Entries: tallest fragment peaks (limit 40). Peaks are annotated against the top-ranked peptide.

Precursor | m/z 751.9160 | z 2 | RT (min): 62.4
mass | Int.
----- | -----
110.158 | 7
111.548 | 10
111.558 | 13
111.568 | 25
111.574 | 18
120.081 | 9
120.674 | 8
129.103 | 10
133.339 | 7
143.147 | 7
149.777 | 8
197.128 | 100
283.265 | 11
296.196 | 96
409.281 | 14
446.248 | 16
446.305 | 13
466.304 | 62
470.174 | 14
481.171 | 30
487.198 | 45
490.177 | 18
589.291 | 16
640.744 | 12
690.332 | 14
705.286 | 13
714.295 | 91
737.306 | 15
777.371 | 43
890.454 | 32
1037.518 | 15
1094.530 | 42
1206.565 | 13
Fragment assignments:
b2 197.128
b3 296.196
b5 466.304
y8 777.371
y11 1094.530
y9 890.454
y6 589.291
y10 1037.518
b4 409.281
y7 690.332
y1-H2O 129.103
immonium F 120.081
Proposed peptide: [Delta:H(2)C(2)]-LGVLGFLSTGDQAAK
ID confidence: fairly high, 90%
Alternatives: none
Monoisotopic mass: 1501.8140 Da; Mass error: +2.3 ppm; Share of listed intensity explained: 54%; Cleavages seen: 8 of 14; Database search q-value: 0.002; Order taken from the database: L1-G2, G10-K15

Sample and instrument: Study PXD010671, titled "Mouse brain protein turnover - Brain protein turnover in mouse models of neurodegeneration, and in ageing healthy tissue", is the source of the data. In terms of species, the sample is from Mus musculus. Experimental condition: medium: heavy lysine (13C6-lysine) diet. Digestion protease: trypsin. Fragment spectra were generated by HCD and measured on Q Exactive.